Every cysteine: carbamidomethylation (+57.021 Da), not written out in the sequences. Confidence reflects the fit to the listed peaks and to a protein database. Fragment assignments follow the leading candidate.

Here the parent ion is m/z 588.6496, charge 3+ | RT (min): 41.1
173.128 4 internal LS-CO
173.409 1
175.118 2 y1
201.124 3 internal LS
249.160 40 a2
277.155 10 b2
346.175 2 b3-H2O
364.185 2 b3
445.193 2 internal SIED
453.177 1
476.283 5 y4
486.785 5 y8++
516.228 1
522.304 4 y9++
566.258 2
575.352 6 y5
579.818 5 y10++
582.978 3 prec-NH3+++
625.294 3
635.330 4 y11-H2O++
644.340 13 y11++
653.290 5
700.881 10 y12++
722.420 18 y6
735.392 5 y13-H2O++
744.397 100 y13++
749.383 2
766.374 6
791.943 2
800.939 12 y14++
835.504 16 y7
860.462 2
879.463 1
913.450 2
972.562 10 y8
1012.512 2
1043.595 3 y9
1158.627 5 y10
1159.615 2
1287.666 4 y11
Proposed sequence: YLSIEDAHLFVSTIR
Posterior probability: 99%
Molecular formula: C81H126N20O24
Theoretical neutral mass: 1762.9254 Da
Explained intensity: 90%
Backbone bonds with an ion: 12 of 14
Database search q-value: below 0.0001
Organism: Ferrimicrobium acidiphilum
Stretches of unproven order: S12-I14

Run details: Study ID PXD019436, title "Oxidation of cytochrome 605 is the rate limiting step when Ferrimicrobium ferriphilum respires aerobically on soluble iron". Taxonomy: Ferrimicrobium acidiphilum DSM 19497. Sample conditions: strain: DSM 19497; material: cells. Protease for the digest: trypsin. Fragment spectra were generated by HCD and measured on Orbitrap Fusion.